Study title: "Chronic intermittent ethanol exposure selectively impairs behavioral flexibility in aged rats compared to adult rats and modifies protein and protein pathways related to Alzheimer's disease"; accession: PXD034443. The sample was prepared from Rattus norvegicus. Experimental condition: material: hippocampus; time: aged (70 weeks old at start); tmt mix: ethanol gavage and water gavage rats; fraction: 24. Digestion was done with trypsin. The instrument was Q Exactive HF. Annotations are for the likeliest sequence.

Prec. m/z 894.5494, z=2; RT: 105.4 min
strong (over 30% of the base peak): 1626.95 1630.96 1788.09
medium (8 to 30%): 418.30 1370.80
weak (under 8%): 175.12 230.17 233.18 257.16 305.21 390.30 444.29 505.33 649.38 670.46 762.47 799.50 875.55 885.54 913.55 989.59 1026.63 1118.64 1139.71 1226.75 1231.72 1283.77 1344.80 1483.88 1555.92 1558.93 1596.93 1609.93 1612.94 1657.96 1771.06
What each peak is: 175.12 is y1 | 257.16 is y2-NH3 | 305.21 is intact tag | 390.30 is a1 | 418.30 is b1 | 444.29 is y4 | 505.33 is b2 | 649.38 is b4 | 670.46 is y6 | 762.47 is b5 | 799.50 is y7 | 875.55 is b6 | 885.54 is p-H2O(2+) | 913.55 is y8 | 989.59 is b7 | 1026.63 is y9 | 1118.64 is b8 | 1139.71 is y10 | 1226.75 is y11 | 1231.72 is b9 | 1283.77 is y12 | 1344.80 is b10 | 1370.80 is y13 | 1788.09 is p
Interpretation: [+304.2071]-ISGSILNELIGLVR
Chance of being right: 0.99
Modifications: a TMTpro tag on the N-terminus | Molecular formula: C74[13C]7H143N19[15N]2O23 | Calculated monoisotopic mass: 1787.0841 Da | Mass error: +0.1 ppm | Backbone bonds with an ion: 11 of 13 | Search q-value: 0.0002 | From protein: Cullin-associated NEDD8-dissociated protein 1 (Cand1, P97536) | Species: Rattus norvegicus | Order not shown by the fragments: G11-V13